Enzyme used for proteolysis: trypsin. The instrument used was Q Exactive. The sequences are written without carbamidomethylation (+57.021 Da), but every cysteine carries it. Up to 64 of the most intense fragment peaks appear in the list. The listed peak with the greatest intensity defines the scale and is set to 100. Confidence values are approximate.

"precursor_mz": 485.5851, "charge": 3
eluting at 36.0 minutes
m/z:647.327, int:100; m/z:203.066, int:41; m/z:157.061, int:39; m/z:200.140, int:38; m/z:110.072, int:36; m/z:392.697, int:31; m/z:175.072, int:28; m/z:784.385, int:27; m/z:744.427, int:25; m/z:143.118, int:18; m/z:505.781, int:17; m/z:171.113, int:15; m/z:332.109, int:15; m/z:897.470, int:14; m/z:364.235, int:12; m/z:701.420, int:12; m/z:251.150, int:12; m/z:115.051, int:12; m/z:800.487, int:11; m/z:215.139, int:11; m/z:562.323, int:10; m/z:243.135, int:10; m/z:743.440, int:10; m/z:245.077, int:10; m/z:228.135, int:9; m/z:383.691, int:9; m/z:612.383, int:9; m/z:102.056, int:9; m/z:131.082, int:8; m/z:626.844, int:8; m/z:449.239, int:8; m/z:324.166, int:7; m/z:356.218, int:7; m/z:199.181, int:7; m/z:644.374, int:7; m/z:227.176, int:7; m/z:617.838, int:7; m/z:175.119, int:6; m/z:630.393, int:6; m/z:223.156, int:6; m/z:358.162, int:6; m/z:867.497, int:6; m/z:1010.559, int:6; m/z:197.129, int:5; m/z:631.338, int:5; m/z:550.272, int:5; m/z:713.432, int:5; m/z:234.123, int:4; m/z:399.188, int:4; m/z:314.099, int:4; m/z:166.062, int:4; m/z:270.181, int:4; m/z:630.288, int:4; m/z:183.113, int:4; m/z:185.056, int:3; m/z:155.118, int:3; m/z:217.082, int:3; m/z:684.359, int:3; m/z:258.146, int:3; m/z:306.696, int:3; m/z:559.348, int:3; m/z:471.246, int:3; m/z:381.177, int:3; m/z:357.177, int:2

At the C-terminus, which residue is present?
The residue is arginine (R).

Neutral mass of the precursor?
The expression (m/z − 1.00728) × 3 evaluates to 1453.733 Da.

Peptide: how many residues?
12 residues.

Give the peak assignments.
{"175.12": "y1", "550.27": "y4", "647.33": "y5", "324.17": "y5^2", "784.39": "y6", "392.70": "y6^2", "897.47": "y7", "449.24": "y7^2", "1010.56": "y8", "505.78": "y8^2", "562.32": "y9^2", "626.84": "y10^2", "684.36": "y11^2", "203.07": "b2", "332.11": "b3", "617.84": "y10-H2O^2", "185.06": "b2-H2O", "314.10": "b3-H2O", "175.07": "a2", "199.18": "int. IL-CO", "215.14": "int. EI-CO", "217.08": "int. DE-CO", "223.16": "int. LH-CO", "227.18": "int. IL", "243.14": "int. EI", "245.08": "int. DE", "251.15": "int. LH", "356.22": "int. EIL", "358.16": "int. DEI", "364.24": "int. LLH", "471.25": "int. DEIL", "102.06": "imm. E", "110.07": "imm. H"}

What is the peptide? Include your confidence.
1. SDEILLHPNFNR, probability 0.99

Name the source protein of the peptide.
Glycine dehydrogenase (decarboxylating) (gcvP, Q7N199), residues 470 to 481.

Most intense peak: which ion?
The signal at m/z 647.327 is annotated y5: the last 5 residues (PNFNR), charge 1+.

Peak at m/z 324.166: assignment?
m/z 324.166 is assigned as y5^2, that is, the last 5 residues (PNFNR), charge 2+.

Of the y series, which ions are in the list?
y1, y4, y5, y6, y7, y8, y9, y10 and y11.